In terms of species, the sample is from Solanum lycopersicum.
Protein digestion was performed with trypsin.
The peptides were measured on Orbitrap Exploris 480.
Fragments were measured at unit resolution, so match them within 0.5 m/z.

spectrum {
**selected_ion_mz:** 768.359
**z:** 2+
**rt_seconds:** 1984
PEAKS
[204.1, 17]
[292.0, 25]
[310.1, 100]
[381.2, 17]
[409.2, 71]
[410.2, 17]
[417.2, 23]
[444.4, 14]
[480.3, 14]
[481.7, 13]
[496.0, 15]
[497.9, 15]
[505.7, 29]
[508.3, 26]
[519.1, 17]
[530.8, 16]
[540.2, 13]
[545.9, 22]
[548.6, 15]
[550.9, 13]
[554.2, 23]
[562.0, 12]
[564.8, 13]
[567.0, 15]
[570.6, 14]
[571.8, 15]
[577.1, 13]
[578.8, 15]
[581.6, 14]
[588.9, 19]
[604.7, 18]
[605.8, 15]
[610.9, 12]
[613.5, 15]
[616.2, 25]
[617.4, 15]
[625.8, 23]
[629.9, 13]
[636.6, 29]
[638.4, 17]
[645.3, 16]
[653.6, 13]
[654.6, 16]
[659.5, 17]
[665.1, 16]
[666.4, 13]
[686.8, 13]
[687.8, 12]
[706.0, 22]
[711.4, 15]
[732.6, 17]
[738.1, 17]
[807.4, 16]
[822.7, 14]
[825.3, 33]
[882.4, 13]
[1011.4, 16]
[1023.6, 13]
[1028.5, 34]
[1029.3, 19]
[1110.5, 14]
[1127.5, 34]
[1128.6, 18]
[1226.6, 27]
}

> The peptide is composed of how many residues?
14 residues.

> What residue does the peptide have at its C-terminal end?
K, lysine.

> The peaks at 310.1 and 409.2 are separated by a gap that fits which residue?
The interval measures 99.1 and matches valine (V), residue mass 99.1.

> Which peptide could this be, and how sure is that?
GDHVVSEEEHNVGK
Chance of being right: 99%
Close rivals: none in contention

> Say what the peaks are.
310.1 is b(3); 409.2 is b(4); 1028.5 is y(9); 1127.5 is y(10); 825.3 is a(8); 1226.6 is y(11); 508.3 is b(5); 292.0 is b(3)-H2O; 417.2 is y(4); 554.2 is y(5); 1029.3 is y(9) M+1; 1128.6 is y(10) M+1; 410.2 is b(4) M+1; 204.1 is y(2); 381.2 is a(4); 1011.4 is y(9)-NH3

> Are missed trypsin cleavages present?
None.

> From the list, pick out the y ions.
y2, y4, y5, y9, y10 and y11.